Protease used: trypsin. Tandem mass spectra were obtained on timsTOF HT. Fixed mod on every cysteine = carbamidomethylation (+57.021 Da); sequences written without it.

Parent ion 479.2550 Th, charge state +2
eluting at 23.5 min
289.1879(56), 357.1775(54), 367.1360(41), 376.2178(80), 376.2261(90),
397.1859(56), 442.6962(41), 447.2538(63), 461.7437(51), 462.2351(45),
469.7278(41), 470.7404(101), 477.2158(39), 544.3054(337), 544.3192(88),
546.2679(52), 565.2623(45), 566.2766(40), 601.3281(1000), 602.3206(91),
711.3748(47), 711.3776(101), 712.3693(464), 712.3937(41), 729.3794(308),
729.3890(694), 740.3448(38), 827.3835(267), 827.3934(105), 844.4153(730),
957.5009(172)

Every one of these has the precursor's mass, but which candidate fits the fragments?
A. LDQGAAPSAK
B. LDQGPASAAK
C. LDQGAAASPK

B: LDQGPASAAK.

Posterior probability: 0.99
Assigned peaks:
- y3, 289.19
- b3, 357.18
- y4, 376.22
- y5, 447.25
- prec-NH3^2, 470.74
- y6, 544.31
- b6-NH3, 565.26
- y7, 601.33
- y8-H2O, 711.38
- y8-NH3, 712.37
- y8, 729.39
- b8, 740.34
- y9-NH3, 827.39
- y9, 844.42
- prec, 957.50